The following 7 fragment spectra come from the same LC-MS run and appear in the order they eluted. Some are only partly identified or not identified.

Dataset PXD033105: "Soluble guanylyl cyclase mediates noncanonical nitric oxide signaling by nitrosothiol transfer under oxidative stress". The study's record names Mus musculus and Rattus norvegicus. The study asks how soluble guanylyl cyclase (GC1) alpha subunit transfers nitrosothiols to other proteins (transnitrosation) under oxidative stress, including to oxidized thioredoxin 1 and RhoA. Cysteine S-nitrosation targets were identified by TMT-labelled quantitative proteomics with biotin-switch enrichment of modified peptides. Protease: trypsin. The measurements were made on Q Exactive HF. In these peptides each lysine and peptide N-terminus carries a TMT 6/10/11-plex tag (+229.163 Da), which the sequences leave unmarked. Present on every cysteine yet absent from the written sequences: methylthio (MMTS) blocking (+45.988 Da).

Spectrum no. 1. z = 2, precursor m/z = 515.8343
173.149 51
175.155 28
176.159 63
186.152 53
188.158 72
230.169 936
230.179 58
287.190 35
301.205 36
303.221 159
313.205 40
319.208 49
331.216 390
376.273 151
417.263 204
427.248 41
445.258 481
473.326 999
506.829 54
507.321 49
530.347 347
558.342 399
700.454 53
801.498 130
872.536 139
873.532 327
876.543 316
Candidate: not identified
Neutral mass: 1029.654 Da

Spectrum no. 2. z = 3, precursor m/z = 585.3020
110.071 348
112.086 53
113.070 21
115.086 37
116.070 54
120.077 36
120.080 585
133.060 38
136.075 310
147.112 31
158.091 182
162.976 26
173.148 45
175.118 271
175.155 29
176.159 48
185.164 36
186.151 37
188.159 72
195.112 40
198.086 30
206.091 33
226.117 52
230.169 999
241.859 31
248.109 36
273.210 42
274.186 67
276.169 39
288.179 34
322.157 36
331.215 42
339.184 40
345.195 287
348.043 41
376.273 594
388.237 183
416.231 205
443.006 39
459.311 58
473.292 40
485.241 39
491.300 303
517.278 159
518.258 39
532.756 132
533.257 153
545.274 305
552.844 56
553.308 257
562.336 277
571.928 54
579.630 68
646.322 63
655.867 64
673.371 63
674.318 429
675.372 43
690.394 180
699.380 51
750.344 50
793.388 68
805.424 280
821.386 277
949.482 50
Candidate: unassigned
Neutral mass: 1752.884 Da

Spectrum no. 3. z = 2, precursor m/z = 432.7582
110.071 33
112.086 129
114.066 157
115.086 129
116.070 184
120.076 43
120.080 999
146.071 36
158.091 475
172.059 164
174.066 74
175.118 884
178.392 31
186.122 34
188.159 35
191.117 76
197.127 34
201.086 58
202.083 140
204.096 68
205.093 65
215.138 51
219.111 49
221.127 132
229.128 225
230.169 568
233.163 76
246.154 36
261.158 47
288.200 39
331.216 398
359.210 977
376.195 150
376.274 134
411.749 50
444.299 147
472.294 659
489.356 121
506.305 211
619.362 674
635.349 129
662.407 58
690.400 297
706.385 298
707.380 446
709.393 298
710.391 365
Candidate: unassigned
Neutral mass: 863.502 Da

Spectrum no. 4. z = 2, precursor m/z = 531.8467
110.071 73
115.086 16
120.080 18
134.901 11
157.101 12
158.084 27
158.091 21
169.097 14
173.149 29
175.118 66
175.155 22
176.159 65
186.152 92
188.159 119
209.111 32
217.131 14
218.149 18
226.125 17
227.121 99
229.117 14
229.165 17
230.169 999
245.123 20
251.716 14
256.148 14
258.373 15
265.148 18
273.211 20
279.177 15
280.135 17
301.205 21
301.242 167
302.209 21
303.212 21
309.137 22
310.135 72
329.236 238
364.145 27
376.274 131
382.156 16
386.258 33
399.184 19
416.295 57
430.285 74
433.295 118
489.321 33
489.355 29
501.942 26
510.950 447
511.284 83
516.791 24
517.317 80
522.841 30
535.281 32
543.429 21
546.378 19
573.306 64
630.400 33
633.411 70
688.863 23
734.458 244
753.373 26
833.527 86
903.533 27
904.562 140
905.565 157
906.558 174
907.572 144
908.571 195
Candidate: no peptide assigned
Neutral mass: 1061.679 Da

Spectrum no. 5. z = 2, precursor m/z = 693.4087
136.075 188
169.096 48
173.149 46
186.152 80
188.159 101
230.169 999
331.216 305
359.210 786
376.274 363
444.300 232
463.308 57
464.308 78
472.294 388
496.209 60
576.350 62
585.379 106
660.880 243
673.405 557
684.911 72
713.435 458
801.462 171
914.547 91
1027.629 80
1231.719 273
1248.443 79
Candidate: ELLMFFK
Chance of being right: 0.40
Could also be: something else (0.60)
Neutral mass: 1384.803 Da
Annotation:
  230.169 cleaved tag
  331.216 a1
  359.210 b1
  376.274 y1
  444.300 a2
  472.294 b2
  585.379 b3
  684.911 parent-NH3++
  801.462 y4
  914.547 y5
  1027.629 y6

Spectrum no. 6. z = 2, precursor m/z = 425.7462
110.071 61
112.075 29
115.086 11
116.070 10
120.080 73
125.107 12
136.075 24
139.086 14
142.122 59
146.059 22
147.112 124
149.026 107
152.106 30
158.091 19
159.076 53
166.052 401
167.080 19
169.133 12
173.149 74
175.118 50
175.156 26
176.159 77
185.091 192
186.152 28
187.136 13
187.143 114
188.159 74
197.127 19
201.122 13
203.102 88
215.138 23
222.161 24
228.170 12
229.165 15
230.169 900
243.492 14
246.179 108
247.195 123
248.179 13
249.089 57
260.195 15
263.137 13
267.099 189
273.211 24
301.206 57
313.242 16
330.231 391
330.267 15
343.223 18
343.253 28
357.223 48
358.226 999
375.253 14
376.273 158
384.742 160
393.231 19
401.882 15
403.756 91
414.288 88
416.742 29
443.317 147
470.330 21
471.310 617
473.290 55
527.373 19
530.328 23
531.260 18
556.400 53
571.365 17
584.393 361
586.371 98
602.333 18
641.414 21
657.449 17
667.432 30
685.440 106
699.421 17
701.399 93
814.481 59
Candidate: unknown
Neutral mass: 849.478 Da

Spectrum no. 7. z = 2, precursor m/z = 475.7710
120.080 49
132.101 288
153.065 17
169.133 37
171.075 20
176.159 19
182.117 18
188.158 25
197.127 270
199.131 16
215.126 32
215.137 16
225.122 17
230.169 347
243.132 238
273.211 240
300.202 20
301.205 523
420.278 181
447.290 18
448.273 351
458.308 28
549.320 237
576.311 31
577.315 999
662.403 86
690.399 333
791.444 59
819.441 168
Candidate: no reliable match
Neutral mass: 949.527 Da